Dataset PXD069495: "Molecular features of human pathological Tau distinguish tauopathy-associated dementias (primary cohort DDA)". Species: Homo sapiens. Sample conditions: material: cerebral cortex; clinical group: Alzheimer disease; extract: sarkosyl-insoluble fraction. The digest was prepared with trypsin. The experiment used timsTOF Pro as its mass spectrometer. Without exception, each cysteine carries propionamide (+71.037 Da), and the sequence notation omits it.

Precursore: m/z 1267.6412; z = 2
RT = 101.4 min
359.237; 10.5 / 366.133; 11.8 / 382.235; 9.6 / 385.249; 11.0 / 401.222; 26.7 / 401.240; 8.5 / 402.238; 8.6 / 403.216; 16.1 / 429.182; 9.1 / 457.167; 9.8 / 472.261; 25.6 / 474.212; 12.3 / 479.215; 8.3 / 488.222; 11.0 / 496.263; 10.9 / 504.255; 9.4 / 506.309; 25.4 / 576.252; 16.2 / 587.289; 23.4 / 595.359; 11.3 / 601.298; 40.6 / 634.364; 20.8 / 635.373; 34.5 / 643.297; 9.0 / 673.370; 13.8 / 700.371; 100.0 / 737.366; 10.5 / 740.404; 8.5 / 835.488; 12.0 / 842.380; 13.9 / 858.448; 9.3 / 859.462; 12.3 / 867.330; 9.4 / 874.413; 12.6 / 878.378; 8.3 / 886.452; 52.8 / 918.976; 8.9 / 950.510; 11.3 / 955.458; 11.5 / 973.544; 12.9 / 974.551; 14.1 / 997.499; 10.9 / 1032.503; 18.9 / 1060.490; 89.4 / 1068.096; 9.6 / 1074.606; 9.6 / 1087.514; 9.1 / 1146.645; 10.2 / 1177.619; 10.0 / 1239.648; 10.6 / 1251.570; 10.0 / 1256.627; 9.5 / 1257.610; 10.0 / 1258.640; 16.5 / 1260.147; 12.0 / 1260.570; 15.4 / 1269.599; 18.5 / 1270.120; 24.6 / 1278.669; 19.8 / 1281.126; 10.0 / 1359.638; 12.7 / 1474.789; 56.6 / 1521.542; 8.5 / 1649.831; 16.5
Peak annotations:
* 359.237 = y3
* 506.309 = y4
* 634.364 = y5
* 1177.619 = y10
* 1278.669 = y11
* 1474.789 = y13
* 401.222 = b3
* 472.261 = b4
* 601.298 = b5
* 700.371 = b6
* 886.452 = b7
* 1060.490 = b8
* 1256.627 = b10
* 1032.503 = a8
* 1258.640 = precursor-H2O++
Likeliest peptide: CLIAEVWCPVTDLDSIQFALR
Certainty: almost certain, 99%
Elemental formula: C114H180N28O33S2
Theoretical neutral mass: 2533.2709 Da
Matched intensity: 47%
Bond coverage: 11 of 20
Source protein: V-type proton ATPase 116 kDa subunit a 1 (ATP6V0A1, Q93050)
Order not fixed by the main ion series: C1-I3, P9-V10, D12-I16, A19-R21